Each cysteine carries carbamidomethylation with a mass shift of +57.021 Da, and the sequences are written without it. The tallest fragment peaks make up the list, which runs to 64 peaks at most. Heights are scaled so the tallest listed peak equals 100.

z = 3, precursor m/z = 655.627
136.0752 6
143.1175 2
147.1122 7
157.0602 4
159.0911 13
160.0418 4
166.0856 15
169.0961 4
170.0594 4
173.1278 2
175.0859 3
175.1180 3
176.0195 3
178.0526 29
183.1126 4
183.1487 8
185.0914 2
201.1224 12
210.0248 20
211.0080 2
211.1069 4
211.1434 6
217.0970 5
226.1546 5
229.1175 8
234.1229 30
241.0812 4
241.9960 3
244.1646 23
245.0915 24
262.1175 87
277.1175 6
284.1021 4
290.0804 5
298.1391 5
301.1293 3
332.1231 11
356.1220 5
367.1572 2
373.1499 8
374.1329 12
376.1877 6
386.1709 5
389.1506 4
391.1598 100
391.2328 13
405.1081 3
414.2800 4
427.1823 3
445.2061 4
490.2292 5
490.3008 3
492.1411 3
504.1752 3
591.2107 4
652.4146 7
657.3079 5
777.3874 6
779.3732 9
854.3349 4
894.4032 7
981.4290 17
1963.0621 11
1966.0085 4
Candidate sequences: {"WNSPAEEGLSDCEVFPK": "99%"}
Mods: only the fixed ones
Formula: C86H125N21O30S
Calculated mass: 1963.8622 Da
Matched intensity: 17%
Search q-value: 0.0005
Protein match: Heat shock 70 kDa protein 4 (Hspa4, Q61316)
Protein positions: 406-422
Protein's organism: Mus musculus
Precursor neutral mass: 1963.859 Da
Order not fixed by the main ion series: W1-N2, S3-L9, C12-E13
Peak labels:
147.11 y1
159.09 immonium W
226.15 y2-H2O
244.16 y2
284.10 b2-NH3
301.13 b2
391.23 y3
490.30 y4
779.37 y6
854.33 b8-NH3
894.40 y7
981.43 y8

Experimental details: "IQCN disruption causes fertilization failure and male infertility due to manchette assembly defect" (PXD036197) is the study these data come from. Sample source (organism): Mus musculus. The study examines how loss of the IQ-motif protein IQCN causes sperm head defects and fertilization failure. Calmodulin was immunoprecipitated from testes of wild-type and Iqcn knockout mice (two per group) and co-precipitated proteins were quantified label-free by LC-MS to find calmodulin-binding proteins altered by IQCN loss. Digestion of the proteins employed trypsin. The mass spectrometer used for acquisition was Q Exactive HF. Multiply charged fragments may be listed at their singly charged m/z, since the data were charge-deconvoluted.